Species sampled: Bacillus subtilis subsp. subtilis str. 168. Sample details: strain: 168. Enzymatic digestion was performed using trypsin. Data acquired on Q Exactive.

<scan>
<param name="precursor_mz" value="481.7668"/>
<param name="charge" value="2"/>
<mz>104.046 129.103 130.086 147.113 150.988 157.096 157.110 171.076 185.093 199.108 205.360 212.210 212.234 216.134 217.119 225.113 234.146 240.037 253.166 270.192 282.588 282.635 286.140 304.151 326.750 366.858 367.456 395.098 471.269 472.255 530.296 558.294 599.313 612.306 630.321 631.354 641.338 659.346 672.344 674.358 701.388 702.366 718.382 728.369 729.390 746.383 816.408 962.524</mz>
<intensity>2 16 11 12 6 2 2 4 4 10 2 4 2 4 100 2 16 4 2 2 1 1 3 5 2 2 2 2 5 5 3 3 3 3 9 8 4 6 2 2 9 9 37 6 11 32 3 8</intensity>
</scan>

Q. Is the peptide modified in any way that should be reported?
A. No modifications to list.

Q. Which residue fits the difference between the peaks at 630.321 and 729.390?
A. Gap of 99.069 observed, consistent with residue mass 99.068 for valine (V).

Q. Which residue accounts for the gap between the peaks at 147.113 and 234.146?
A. That is a gap of 87.033, so it matches serine (S) (residue mass 87.032).

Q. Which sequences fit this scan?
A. RLSDASVSK
Reliability: 0.99

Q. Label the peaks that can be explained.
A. y2-NH3 at 217.12; y1-H2O at 129.10; y2 at 234.15; y1 at 147.11; b7 at 729.39; y1-NH3 at 130.09; b6 at 630.32; precursor at 962.52; b4 at 472.26; y2-H2O at 216.13; b6-H2O at 612.31; b2 at 270.19; b2-NH3 at 253.17